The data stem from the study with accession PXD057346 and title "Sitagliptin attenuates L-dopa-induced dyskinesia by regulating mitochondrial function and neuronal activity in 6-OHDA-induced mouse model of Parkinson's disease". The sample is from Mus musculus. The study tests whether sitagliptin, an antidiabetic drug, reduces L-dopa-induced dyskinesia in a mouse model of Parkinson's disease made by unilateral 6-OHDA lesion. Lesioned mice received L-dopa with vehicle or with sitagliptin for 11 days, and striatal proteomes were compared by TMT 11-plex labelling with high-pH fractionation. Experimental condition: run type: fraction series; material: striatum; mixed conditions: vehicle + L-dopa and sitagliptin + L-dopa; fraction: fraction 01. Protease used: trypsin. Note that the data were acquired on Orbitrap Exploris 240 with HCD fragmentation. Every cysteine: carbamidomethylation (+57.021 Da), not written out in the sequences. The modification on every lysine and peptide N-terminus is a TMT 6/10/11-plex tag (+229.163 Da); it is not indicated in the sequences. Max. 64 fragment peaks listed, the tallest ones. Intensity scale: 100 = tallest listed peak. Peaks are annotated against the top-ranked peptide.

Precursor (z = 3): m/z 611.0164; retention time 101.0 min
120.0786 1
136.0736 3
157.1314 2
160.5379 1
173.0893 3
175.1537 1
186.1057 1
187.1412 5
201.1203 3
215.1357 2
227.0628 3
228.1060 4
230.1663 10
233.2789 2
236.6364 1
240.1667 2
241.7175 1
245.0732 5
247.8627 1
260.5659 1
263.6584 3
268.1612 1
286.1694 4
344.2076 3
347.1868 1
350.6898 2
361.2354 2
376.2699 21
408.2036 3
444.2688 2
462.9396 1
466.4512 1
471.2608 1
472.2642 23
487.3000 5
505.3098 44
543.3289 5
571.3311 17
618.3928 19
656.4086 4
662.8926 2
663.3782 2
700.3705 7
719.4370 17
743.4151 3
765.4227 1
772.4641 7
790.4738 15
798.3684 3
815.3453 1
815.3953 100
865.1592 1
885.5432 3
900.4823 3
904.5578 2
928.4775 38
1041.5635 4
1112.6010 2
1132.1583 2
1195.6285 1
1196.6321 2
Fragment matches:
- 376.2699: y1 +K
- 505.3098: y2 +E
- 618.3928: y3 +L
- 719.4370: y4 +T
- 790.4738: y5 +A
- 344.2076: b1 +N
- 472.2642: b2 +Q
- 571.3311: b3 +V
- 700.3705: b4 +E
- 815.3953: b5 +D
- 928.4775: b6 +L
- 1041.5635: b7 +L
- 1112.6010: b8 +A
- 487.3000: y2-H2O
- 772.4641: y5-H2O
- 885.5432: y6-H2O
- 798.3684: b5-NH3
- 1195.6285: b9-H2O
- 444.2688: a2
- 900.4823: a6
- 173.0893: internal-AT
- 187.1412: internal-TL-CO
- 215.1357: internal-TL
- 227.0628: internal-ED-H2O
- 245.0732: internal-ED
- 268.1612: internal-LAT-H2O
- 286.1694: internal-LAT
- 230.1663: cleaved tag
- 1196.6321: b9-H2O 13C
First choice: NQVEDLLATLEK (high)
PTMs: only the fixed ones; Chemical formula: C75[13C]8H141N17[15N]2O26; Cleavages seen: 11 of 11; From protein: Nicastrin (Ncstn, P57716); Protein positions: 391-402; Species: Mus musculus; Stretches of unproven order: none